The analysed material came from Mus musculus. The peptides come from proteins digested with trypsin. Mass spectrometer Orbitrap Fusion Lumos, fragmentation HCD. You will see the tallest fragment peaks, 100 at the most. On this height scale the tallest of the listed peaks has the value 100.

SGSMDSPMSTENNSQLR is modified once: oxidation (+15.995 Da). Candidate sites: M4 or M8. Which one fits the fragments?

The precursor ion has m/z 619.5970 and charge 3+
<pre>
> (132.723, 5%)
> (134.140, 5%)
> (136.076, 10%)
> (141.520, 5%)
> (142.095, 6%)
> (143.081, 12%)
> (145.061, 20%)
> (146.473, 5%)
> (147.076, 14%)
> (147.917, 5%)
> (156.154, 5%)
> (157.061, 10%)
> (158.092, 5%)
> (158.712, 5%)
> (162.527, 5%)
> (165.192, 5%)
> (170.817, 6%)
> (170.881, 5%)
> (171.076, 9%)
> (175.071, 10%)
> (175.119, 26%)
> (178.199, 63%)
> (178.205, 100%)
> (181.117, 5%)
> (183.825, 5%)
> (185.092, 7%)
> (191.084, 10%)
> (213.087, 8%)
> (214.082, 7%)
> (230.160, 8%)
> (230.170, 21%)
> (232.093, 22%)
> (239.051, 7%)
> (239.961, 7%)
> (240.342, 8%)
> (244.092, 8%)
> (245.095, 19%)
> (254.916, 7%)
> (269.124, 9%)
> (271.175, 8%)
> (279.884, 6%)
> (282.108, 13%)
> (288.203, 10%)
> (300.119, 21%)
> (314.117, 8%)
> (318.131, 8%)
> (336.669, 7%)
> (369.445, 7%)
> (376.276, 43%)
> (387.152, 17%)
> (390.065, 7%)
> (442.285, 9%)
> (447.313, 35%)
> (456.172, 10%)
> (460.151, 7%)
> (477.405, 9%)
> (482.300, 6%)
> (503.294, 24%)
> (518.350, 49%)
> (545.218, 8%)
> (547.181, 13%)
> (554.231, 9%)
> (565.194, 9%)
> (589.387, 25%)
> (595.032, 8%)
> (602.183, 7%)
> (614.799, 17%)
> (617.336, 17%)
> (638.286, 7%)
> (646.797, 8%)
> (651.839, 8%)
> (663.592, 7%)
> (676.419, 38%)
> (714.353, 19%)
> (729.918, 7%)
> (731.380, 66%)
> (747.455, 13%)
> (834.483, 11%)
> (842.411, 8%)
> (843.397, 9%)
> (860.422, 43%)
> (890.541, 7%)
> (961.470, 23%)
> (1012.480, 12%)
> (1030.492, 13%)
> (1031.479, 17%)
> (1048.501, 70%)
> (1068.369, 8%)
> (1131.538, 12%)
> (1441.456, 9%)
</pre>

Judged by b6 at 565.194 and y11^2 at 646.797, the fit is to M8 and not to M4. The modification resides on M8; written in full, SGSMDSPM(ox)STENNSQLR.

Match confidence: fairly high
Not ruled out: SGSMDSP(ox)MSTENNSQLR - very low
Identified fragments for the first candidate: 175.119 y1; 288.203 y2; 503.294 y4; 617.336 y5; 731.380 y6; 860.422 y7; 961.470 y8; 1048.501 y9; 646.797 y11^2; 145.061 b2; 232.093 b3; 565.194 b6; 158.092 y1-NH3; 271.175 y2-NH3; 714.353 y6-NH3; 842.411 y7-H2O; 843.397 y7-NH3; 1030.492 y9-H2O; 1031.479 y9-NH3; 1131.538 y10-CH4SO; 614.799 y11-CH4SO^2; 638.286 y11-NH3^2; 214.082 b3-H2O; 460.151 b5-H2O; 547.181 b6-H2O; 282.108 internal DSP-H2O; 300.119 internal DSP; 318.131 internal STE